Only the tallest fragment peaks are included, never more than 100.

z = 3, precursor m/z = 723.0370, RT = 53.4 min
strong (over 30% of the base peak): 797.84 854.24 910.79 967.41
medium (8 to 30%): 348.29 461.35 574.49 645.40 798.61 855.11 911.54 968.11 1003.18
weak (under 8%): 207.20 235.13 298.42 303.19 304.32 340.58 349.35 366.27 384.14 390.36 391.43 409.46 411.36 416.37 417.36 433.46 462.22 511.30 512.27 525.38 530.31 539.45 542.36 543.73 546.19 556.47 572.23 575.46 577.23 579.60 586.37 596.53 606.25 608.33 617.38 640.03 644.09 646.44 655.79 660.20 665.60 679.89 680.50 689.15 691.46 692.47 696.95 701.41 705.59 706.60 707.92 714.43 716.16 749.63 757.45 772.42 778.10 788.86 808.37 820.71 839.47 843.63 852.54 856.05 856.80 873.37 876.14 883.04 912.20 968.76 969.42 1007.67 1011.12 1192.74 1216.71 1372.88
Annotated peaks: 852.54 is y(7), 608.33 is y(10)++ +YEA, 665.60 is y(11)++ +N, 716.16 is y(12)++ +T, 797.84 is y(13)++ +Y, 854.24 is y(14)++ +I, 910.79 is y(15)++ +L, 967.41 is y(16)++ +L, 645.40 is y(16)+++, 235.13 is b(2) +YA, 348.29 is b(3) +L, 461.35 is b(4) +L, 574.49 is b(5) +I, 556.47 is b(5)-H2O, 207.20 is a(2), 462.22 is b(4) isotope, 575.46 is b(5) isotope
Hits:
1. YALLIYTNYEAGKEEYVK [99%]
Formula: C102H151N21O31
Theoretical neutral mass: 2166.0885 Da
Precursor error: +0.3 ppm
Explained intensity: 59%
Bonds covered: 8 of 17
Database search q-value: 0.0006
Neutral mass: 2166.089 Da

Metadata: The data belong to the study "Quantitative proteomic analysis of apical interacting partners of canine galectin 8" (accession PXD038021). The sample is from Canis lupus familiaris. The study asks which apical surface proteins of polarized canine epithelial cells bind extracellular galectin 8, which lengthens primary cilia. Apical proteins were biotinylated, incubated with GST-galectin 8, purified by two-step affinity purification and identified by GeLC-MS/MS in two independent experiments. Sample conditions: treatment: GST-galectin 8 pull-down; extract: apical biotinylation and two-step affinity purification. Peptides were produced with trypsin as the protease. Which instrument and fragmentation? LTQ Orbitrap Elite and CID. Fragments were measured at unit resolution, so match them within 0.5 m/z.